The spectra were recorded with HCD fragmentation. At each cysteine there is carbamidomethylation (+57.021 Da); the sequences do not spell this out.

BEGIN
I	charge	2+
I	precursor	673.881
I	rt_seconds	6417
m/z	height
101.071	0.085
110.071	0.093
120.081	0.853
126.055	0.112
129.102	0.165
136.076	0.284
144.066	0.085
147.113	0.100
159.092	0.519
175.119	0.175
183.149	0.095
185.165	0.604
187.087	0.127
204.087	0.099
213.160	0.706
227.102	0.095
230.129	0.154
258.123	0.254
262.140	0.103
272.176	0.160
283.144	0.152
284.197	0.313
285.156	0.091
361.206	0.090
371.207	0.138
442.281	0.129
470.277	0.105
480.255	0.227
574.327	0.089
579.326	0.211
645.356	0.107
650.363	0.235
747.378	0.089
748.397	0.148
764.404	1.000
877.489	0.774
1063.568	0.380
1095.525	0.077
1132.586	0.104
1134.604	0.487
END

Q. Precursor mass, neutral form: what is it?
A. Taking the proton mass 1.00728 off the m/z and then multiplying by 2 gives 1345.747 Da.

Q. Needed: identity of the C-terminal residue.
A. Arginine (R).

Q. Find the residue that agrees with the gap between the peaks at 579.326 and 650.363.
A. A difference of 71.037 is observed; it matches alanine (A), residue mass 71.037.

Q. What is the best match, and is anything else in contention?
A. VLAWINAVSAFR, 99%

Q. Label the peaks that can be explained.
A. 175.119 -> y1 | 480.255 -> y4 | 579.326 -> y5 | 650.363 -> y6 | 764.404 -> y7 | 877.489 -> y8 | 1063.568 -> y9 | 1134.604 -> y10 | 213.160 -> b2 | 284.197 -> b3 | 470.277 -> b4 | 747.378 -> y7-17 | 185.165 -> a2 | 442.281 -> a4 | 230.129 -> AW-28 internal | 258.123 -> AW internal | 285.156 -> NAV internal | 371.207 -> LAW internal | 120.081 -> imm. F | 159.092 -> imm. W

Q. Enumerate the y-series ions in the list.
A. y1, y4, y5, y6, y7, y8, y9 and y10.

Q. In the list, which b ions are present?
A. b2, b3 and b4.

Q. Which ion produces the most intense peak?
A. m/z 764.404 is due to y7, that is, the last 7 residues (NAVSAFR), charge 1+.